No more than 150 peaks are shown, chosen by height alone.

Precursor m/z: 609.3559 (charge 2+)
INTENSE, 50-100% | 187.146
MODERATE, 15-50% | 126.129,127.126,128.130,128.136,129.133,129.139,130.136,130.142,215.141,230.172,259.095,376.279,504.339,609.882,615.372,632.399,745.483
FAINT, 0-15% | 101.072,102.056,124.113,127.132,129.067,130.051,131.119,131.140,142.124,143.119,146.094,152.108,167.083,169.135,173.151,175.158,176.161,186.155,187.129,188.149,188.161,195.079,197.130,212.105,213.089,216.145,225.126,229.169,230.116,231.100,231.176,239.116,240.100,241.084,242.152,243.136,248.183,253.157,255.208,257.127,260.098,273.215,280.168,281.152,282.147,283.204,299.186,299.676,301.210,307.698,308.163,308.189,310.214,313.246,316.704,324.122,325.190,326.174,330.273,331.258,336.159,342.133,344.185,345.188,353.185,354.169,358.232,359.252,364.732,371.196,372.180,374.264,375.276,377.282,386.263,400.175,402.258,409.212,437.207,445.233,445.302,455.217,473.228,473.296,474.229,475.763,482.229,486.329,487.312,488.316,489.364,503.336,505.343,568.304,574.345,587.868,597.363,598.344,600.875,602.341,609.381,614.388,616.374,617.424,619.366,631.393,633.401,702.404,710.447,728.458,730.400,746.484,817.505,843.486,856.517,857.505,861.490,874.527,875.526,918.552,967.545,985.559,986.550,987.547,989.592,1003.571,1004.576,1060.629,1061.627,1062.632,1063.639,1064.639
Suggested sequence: TIEELQQK[TMT6plex]
Confidence: 99%
Formula: C50[13C]4H93N12[15N]O18
Calculated mass: 1216.6866 Da
Backbone bonds with an ion: 6 of 7
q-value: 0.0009
Order not fixed by the main ion series: T1-I2
Fragment matches: 376.28 is y1 +K[TMT6plex]; 504.34 is y2 +Q; 632.40 is y3 +Q; 745.48 is y4 +L; 874.53 is y5 +E; 1003.57 is y6 +E; 215.14 is b2 +TI; 344.19 is b3 +E; 473.23 is b4 +E; 359.25 is y1-NH3; 486.33 is y2-H2O; 487.31 is y2-NH3; 614.39 is y3-H2O; 615.37 is y3-NH3; 728.46 is y4-NH3; 364.73 is y4-NH3++; 856.52 is y5-H2O; 857.51 is y5-NH3; 985.56 is y6-H2O; 986.55 is y6-NH3; 197.13 is b2-H2O; 326.17 is b3-H2O; 455.22 is b4-H2O; 568.30 is b5-H2O; 187.15 is a2; 445.23 is a4; 225.13 is internal IE-H2O; 231.10 is internal EE-CO; 241.08 is internal EE-H2O; 242.15 is internal LQ; 243.14 is internal IE; 257.13 is internal QQ; 259.10 is internal EE; 353.19 is internal ELQ-H2O; 354.17 is internal IEE-H2O; 371.20 is internal ELQ; 372.18 is internal IEE; 101.07 is immonium Q; 102.06 is immonium E; 230.17 is tag ion; 126.13 is reporter; 127.13 is reporter; 127.13 is reporter; 128.13 is reporter; 128.14 is reporter; 129.13 is reporter; 129.14 is reporter; 130.14 is reporter; 130.14 is reporter; 131.14 is reporter; 188.15 is a2 isotope; 216.15 is b2 isotope; 231.18 is tag ion isotope; 260.10 is internal EE isotope; 345.19 is b3 isotope; 377.28 is y1 isotope; 474.23 is b4 isotope; 488.32 is y2-NH3 isotope; 505.34 is y2 isotope; 616.37 is y3-NH3 isotope; 633.40 is y3 isotope; 746.48 is y4 isotope; 875.53 is y5 isotope; 987.55 is y6-NH3 isotope; 1004.58 is y6 isotope

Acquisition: Sample details: organism: Mus musculus; material: skin; treatment: vehicle (propylene glycol, ethanol, water); time: 1 week; fraction: 4. Digested with trypsin. Instrument: Q Exactive (fragmentation by HCD).